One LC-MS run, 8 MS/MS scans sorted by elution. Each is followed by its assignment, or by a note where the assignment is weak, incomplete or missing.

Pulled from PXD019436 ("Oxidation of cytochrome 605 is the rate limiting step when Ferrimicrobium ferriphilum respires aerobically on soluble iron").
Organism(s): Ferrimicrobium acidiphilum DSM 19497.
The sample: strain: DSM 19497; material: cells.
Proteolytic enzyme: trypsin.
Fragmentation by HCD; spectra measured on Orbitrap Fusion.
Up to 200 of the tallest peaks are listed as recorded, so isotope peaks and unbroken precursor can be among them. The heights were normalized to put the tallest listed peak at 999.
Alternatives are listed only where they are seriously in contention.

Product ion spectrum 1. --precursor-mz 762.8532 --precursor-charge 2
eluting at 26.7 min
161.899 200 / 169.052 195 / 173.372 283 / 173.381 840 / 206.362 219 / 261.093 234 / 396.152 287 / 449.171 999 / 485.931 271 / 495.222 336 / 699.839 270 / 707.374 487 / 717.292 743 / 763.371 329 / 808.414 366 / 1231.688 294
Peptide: EHEVIVTPGNPGM(ox)E
ID confidence: 45%
Other contenders: EHEVIVTPGNP(ox)GME (45%)
These differ only in where the modification sits.
Species: Ferrimicrobium acidiphilum
Neutral mass: 1523.692 Da
Fragment assignments (best match):
mz,ion
396.152,b(3)
449.171,y(4)
495.222,b(4)
707.374,b(6)
717.292,y(7)
808.414,b(7)

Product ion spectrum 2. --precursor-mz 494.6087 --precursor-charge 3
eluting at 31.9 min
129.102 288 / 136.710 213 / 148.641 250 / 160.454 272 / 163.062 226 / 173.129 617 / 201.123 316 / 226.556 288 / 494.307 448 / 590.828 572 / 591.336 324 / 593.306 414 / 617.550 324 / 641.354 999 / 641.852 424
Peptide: SLTGVVGFKPTYGR
ID confidence: 60%
Neutral mass: 1480.804 Da
Fragment assignments:
mz,ion
173.129,a(2)
201.123,b(2)
590.828,y(11)²⁺
593.306,y(5)
641.354,y(12)²⁺
641.852,y(12)²⁺ isotope

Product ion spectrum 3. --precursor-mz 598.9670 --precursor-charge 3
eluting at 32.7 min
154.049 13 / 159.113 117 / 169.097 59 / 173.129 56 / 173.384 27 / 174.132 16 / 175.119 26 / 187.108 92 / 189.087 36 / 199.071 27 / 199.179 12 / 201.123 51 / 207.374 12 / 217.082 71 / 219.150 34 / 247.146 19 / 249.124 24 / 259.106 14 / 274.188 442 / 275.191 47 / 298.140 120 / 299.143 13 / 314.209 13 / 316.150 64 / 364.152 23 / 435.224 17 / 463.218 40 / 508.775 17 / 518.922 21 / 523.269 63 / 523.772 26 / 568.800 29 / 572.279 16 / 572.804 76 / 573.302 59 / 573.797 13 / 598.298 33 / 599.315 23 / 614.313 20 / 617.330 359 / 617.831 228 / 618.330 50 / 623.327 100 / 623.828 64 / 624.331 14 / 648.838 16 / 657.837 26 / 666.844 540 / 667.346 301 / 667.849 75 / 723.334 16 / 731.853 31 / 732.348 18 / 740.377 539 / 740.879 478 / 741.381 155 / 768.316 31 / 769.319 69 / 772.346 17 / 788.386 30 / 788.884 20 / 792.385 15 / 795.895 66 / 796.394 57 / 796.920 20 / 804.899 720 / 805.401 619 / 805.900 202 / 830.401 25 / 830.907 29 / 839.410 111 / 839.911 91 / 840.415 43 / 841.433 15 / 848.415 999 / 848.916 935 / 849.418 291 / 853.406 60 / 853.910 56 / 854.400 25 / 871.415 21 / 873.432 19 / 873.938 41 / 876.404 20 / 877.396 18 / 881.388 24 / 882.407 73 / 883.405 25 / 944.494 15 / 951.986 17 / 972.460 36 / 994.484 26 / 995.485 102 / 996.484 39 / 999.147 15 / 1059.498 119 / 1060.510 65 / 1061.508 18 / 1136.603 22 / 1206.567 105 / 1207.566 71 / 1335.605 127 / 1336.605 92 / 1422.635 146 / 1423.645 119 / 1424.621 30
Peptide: VSEFSTVEELREDVR
ID confidence: 99%
Molecular formula: C76H123N21O29
Bonds covered: 9 of 14
Species: Ferrimicrobium acidiphilum
Neutral mass: 1793.879 Da
Peptide ends: one end was not made by the enzyme
Fragment assignments:
mz,ion
159.113,a(2)
169.097,b(2)-H2O
173.129,internal TV-CO
174.132,internal TV-CO isotope
175.119,y(1)
187.108,b(2)
189.087,internal ST
199.071,internal SE-H2O
201.123,internal TV
217.082,internal SE
274.188,y(2)
275.191,y(2) isotope
298.140,b(3)-H2O
299.143,b(3)-H2O isotope
316.150,b(3)
364.152,internal SEF
435.224,a(4)
463.218,b(4)
523.269,y(8)²⁺
523.772,y(8)²⁺ isotope
572.804,y(9)²⁺
573.302,y(9)²⁺ isotope
623.327,y(10)²⁺
623.828,y(10)²⁺ isotope
624.331,y(10)²⁺ 2nd isotope
657.837,y(11)-H2O²⁺
666.844,y(11)²⁺
667.346,y(11)²⁺ isotope
667.849,y(11)²⁺ 2nd isotope
740.377,y(12)²⁺
740.879,y(12)²⁺ isotope
741.381,y(12)²⁺ 2nd isotope
795.895,y(13)-H2O²⁺
796.394,y(13)-H2O²⁺ isotope
804.899,y(13)²⁺
805.401,y(13)²⁺ isotope
805.900,y(13)²⁺ 2nd isotope
839.410,y(14)-H2O²⁺
839.911,y(14)-H2O²⁺ isotope
840.415,y(14)-H2O²⁺ 2nd isotope
848.415,y(14)²⁺
848.916,y(14)²⁺ isotope
849.418,y(14)²⁺ 2nd isotope

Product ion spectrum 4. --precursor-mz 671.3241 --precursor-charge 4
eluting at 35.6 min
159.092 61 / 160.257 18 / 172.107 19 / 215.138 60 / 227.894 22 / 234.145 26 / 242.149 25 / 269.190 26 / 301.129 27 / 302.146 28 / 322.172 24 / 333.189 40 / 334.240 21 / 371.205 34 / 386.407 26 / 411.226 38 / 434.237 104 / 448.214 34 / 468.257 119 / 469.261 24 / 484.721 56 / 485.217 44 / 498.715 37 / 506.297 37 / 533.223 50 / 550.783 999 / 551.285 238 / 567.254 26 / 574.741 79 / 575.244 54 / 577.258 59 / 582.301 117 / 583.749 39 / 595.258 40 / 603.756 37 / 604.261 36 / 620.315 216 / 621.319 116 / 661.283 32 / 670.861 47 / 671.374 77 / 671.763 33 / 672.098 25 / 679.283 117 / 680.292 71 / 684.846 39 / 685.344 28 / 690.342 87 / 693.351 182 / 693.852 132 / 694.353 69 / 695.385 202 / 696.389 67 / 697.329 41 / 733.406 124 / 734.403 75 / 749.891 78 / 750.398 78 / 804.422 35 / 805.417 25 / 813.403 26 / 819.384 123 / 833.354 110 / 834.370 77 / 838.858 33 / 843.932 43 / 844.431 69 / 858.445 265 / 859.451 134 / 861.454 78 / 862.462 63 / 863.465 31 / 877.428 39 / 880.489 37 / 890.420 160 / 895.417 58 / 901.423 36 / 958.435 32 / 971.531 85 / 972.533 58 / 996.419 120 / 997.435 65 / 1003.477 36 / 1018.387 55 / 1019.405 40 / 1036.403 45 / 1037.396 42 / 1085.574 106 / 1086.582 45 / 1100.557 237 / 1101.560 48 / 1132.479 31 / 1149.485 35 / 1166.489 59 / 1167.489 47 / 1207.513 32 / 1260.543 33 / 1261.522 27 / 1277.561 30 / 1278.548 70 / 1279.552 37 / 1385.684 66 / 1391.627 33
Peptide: FSGHSYPGYSTIGGWNLYINPHSK
ID confidence: 99%
Molecular formula: C125H172N32O35
Bonds covered: 13 of 23
Species: Ferrimicrobium acidiphilum
Neutral mass: 2681.267 Da
Peptide ends: one end was not made by the enzyme
Fragment assignments:
mz,ion
159.092,Imm-W
234.145,y(2)
301.129,internal GGW
371.205,y(3)
468.257,y(4)
469.261,y(4) isotope
485.217,internal HSYP
498.715,b(9)²⁺
533.223,b(10)-H2O²⁺
582.301,y(5)
583.749,b(11)-H2O²⁺
679.283,b(6)
680.292,b(6) isotope
693.351,y(12)²⁺
693.852,y(12)²⁺ isotope
694.353,y(12)²⁺ 2nd isotope
695.385,y(6)
696.389,y(6) isotope
749.891,y(13)²⁺
750.398,y(13)²⁺ isotope
833.354,b(8)
843.932,y(15)²⁺
844.431,y(15)²⁺ isotope
858.445,y(7)
859.451,y(7) isotope
971.531,y(8)
972.533,y(8) isotope
996.419,b(9)
1085.574,y(9)
1086.582,y(9) isotope
1166.489,b(11)-H2O
1167.489,b(11)-H2O isotope
1385.684,y(12)

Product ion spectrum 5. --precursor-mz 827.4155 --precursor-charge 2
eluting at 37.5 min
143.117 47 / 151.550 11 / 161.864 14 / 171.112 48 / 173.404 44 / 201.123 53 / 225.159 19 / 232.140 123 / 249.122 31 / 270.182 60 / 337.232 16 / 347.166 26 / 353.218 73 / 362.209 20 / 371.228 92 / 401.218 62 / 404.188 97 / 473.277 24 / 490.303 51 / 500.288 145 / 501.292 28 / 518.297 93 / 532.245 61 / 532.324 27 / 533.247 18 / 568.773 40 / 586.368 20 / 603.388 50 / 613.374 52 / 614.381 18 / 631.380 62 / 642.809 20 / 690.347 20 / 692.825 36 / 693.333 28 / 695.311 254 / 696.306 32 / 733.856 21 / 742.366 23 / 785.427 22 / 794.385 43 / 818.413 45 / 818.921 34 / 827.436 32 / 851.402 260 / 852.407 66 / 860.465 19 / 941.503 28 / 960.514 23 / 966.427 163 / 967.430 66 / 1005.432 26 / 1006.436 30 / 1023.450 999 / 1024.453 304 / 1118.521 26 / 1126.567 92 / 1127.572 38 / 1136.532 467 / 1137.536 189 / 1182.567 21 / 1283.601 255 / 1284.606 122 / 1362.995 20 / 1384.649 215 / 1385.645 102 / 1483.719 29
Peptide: GIVTFLGDGVYQGN(deam)GR
ID confidence: 99%
Molecular formula: C73H112N20O24
Bonds covered: 13 of 15
Species: Ferrimicrobium acidiphilum
Neutral mass: 1652.816 Da
Fragment assignments:
mz,ion
143.117,a(2)
171.112,b(2)
201.123,internal VT
232.140,y(2)
249.122,internal TF
270.182,b(3)
347.166,y(3)
353.218,b(4)-H2O
362.209,internal TFL
371.228,b(4)
404.188,y(4)
490.303,a(5)
500.288,b(5)-H2O
501.292,b(5)-H2O isotope
518.297,b(5)
532.245,y(5)
533.247,y(5) isotope
568.773,y(11)²⁺
603.388,a(6)
613.374,b(6)-H2O
614.381,b(6)-H2O isotope
631.380,b(6)
692.825,y(13)²⁺
693.333,y(13)²⁺ isotope
695.311,y(6)
733.856,y(14)-NH3²⁺
742.366,y(14)²⁺
785.427,b(8)-H2O
794.385,y(7)
818.413,prec-H2O²⁺
818.921,prec-H2O²⁺ isotope
851.402,y(8)
852.407,y(8) isotope
941.503,b(10)-H2O
966.427,y(9)
967.430,y(9) isotope
1005.432,y(10)-H2O
1006.436,y(10)-H2O isotope
1023.450,y(10)
1024.453,y(10) isotope
1118.521,y(11)-H2O
1136.532,y(11)
1137.536,y(11) isotope
1283.601,y(12)
1284.606,y(12) isotope
1384.649,y(13)
1385.645,y(13) isotope
1483.719,y(14)

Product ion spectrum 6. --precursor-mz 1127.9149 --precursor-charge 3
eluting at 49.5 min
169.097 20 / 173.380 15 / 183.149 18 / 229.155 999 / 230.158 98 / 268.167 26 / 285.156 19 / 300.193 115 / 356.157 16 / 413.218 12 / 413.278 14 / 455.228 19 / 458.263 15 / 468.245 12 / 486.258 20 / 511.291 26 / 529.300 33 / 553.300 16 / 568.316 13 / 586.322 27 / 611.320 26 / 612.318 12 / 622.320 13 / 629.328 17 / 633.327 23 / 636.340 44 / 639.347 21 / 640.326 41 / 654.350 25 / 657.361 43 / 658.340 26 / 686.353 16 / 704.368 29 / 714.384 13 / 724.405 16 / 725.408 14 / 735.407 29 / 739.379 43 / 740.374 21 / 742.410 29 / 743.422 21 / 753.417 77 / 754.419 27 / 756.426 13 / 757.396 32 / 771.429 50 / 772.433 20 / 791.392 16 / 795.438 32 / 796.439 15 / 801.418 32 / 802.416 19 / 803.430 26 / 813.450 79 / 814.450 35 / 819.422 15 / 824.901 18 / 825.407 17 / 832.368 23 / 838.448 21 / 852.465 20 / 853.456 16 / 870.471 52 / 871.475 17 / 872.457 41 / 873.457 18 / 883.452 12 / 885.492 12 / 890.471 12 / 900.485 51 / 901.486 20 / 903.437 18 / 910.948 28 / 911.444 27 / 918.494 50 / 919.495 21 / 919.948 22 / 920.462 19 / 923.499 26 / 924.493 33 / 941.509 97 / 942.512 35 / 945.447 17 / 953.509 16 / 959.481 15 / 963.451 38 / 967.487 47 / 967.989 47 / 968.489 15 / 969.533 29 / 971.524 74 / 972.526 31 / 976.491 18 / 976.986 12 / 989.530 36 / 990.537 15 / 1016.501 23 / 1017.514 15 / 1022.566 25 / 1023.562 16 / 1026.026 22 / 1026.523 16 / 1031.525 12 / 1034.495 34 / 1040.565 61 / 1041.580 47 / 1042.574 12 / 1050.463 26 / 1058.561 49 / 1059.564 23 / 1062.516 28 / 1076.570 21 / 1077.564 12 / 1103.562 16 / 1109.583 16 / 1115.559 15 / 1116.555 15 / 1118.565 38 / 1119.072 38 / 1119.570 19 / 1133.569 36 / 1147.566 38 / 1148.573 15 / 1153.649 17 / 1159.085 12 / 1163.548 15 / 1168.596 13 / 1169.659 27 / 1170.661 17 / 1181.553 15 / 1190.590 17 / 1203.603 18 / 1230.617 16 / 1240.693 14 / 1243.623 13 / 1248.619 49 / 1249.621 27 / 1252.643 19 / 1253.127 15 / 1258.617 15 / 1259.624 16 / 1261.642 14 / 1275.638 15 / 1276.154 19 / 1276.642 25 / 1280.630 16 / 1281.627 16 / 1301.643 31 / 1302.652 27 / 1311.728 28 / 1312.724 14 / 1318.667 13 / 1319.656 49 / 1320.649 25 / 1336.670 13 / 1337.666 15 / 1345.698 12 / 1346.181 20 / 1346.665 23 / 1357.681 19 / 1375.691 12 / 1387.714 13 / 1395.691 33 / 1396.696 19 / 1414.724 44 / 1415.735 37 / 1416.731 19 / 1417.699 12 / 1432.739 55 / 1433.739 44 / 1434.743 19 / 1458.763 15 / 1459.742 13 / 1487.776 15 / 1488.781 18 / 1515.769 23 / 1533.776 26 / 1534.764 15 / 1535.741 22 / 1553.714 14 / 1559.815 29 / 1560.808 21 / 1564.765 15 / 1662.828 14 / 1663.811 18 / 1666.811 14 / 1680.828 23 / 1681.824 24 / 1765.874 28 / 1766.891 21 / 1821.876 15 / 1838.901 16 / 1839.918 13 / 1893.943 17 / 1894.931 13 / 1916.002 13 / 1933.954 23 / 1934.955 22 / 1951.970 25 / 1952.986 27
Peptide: IIYAQESGEATKTGTSLGLSTTEVAQLPDLER at M+3
ID confidence: 90%
Molecular formula: C145H240N38O54
Bonds covered: 11 of 31
Species: Ferrimicrobium acidiphilum
Neutral mass: 3380.723 Da (M+3 peak)
Fragment assignments:
mz,ion
611.320,y(5)-H2O
612.318,y(5)-H2O isotope
629.328,y(5)
686.353,y(12)²⁺
724.405,y(6)-H2O
725.408,y(6)-H2O isotope
742.410,y(6)
852.465,y(7)-H2O
853.456,y(7)-NH3
870.471,y(7)
871.475,y(7) isotope
923.499,y(8)-H2O
924.493,y(8)-NH3
941.509,y(8)
942.512,y(8) isotope
1022.566,y(9)-H2O
1023.562,y(9)-H2O isotope
1040.565,y(9)
1062.516,b(10)
1163.548,b(11)
1252.643,y(11)-H2O
1375.691,b(27)²⁺
1395.691,y(27)²⁺
1458.763,y(13)
1459.742,y(28)²⁺

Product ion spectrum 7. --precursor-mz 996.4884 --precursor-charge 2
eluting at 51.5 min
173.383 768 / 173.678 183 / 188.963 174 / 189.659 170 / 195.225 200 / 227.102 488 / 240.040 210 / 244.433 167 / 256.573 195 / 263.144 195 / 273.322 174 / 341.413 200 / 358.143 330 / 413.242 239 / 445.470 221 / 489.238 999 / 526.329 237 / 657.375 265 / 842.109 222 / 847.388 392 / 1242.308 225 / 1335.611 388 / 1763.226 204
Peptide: EVLALMPAYDLTGEPEML
ID confidence: 90%
Molecular formula: C89H142N18O29S2
Bonds covered: 5 of 17
Species: Ferrimicrobium acidiphilum
Neutral mass: 1990.962 Da
Peptide ends: one end was not made by the enzyme
Fragment assignments:
mz,ion
263.144,y(2)
358.143,internal PEM
413.242,b(4)
489.238,y(4)
526.329,b(5)
657.375,b(6)
1335.611,y(12)

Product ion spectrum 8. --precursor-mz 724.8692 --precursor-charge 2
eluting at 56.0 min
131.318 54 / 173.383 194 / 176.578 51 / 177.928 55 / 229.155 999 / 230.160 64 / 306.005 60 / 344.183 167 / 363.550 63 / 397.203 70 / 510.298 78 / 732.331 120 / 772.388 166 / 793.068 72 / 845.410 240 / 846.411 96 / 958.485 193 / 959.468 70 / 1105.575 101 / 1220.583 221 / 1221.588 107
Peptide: YGLDPADLIFDPL
ID confidence: 90%
Molecular formula: C69H101N13O21
Bonds covered: 5 of 12
Species: Ferrimicrobium acidiphilum
Neutral mass: 1447.724 Da
Peptide ends: one end was not made by the enzyme
Fragment assignments:
mz,ion
229.155,y(2)
230.160,y(2) isotope
344.183,y(3)
732.331,b(7)
845.410,b(8)
846.411,b(8) isotope
958.485,b(9)
1105.575,b(10)
1220.583,b(11)
1221.588,b(11) isotope